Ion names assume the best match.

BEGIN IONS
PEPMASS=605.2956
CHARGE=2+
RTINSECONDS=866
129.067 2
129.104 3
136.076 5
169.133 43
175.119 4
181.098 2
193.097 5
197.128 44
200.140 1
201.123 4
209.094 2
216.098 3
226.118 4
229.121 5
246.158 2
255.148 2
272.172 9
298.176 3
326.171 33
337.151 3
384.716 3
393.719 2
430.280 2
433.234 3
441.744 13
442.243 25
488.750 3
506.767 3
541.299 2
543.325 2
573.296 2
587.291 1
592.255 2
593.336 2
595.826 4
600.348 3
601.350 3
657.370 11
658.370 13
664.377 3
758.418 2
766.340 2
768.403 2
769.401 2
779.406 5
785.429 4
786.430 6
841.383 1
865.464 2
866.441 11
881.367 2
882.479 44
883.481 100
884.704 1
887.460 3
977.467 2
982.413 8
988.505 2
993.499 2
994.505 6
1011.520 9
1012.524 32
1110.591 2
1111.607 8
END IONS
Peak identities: b_2 (129.067), Y immonium (136.076), y_1 (175.119), b_3 (216.098), y_4 (430.280), y_9-H2O²⁺ (488.750), y_5 (593.336), y_6 (664.377), y_7 (779.406), y_8 (866.441), y_9-NH3 (977.467), y_9 (994.505)
Best hit: GASQSDAYAALR (prob. 90%)
Cleavages seen: 8 of 11
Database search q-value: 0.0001
Order not fixed by the main ion series: G1-A2, A9-L11

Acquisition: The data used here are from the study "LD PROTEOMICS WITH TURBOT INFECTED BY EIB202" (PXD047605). The analysed material came from Scophthalmus maximus. The proteins were cleaved with trypsin. Spectra from Q Exactive HF, fragmentation method HCD.